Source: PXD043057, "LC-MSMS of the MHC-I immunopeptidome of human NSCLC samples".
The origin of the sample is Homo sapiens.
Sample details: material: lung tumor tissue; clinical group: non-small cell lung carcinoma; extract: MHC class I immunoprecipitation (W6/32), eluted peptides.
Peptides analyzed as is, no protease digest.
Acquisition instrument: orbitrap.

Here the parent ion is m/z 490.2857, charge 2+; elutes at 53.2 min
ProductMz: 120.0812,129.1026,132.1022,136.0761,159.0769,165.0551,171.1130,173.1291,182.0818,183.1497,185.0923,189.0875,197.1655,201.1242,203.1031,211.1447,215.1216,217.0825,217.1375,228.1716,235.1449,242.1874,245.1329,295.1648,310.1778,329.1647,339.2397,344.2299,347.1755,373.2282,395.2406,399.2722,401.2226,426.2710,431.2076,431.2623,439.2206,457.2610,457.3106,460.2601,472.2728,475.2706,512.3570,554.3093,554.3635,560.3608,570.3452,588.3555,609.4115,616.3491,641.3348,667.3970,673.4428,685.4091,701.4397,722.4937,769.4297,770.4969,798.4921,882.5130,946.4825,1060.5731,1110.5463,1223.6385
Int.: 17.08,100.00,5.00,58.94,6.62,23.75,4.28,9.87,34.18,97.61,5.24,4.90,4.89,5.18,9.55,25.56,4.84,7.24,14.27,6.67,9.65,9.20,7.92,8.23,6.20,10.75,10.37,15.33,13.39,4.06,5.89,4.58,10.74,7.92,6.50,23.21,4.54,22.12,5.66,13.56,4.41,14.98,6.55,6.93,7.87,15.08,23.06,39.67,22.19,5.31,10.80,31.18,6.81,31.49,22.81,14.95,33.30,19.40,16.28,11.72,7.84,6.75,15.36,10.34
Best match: PLKSKMIY
Estimated probability: 0.99
Mods: none; Monoisotopic mass: 978.5572 Da; Precursor error: -0.4 ppm; Matched intensity: 47%; Cleavages seen: 7 of 7
Identified fragments:
- 136.0761: immonium Y
- 182.0818: y1
- 183.1497: a2
- 211.1447: b2
- 295.1648: y2
- 329.1647: internal SKM-H2O
- 339.2397: b3
- 344.2299: internal KSK
- 347.1755: internal SKM
- 373.2282: internal KMI
- 426.2710: b4
- 457.3106: internal LKSK
- 460.2601: internal SKMI
- 475.2706: internal KSKM
- 554.3635: b5
- 641.3348: y5
- 667.3970: b6-H2O
- 685.4091: b6
- 769.4297: y6
- 770.4969: a7
- 798.4921: b7
- 882.5130: y7